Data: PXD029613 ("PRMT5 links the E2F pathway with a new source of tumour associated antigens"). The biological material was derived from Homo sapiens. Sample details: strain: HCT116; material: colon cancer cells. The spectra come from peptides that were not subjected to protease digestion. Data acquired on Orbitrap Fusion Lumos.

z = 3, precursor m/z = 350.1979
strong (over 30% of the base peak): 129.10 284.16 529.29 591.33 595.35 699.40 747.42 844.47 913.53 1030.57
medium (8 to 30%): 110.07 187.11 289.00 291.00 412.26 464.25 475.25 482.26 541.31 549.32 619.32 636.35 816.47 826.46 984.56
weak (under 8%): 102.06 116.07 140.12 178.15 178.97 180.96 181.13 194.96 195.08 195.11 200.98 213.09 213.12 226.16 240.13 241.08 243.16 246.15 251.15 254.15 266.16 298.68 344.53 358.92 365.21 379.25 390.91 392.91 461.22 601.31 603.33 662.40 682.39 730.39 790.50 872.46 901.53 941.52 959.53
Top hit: EEKLHKPPA
Match confidence: 99%
Modified residues: none
Formula: C47H77N13O14
Monoisotopic mass: 1047.5713 Da
Precursor error: +0.5 ppm
Bond coverage: 7 of 8
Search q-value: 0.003
Protein's organism: Homo sapiens
Residues the ladder does not order: none
Peak annotations: 187.11 [y2+], 284.16 [y3+], 412.26 [y4+], 549.32 [y5+], 662.40 [y6+], 790.50 [y7+], 959.53 [b8+], 901.53 [y8-H2O+], 241.08 [b2-H2O+], 482.26 [b4-H2O+], 619.32 [b5-H2O+], 747.42 [b6-H2O+], 844.47 [b7-H2O+], 941.52 [b8-H2O+], 102.06 [a1+], 379.25 [KLH internal], 110.07 [Imm-H]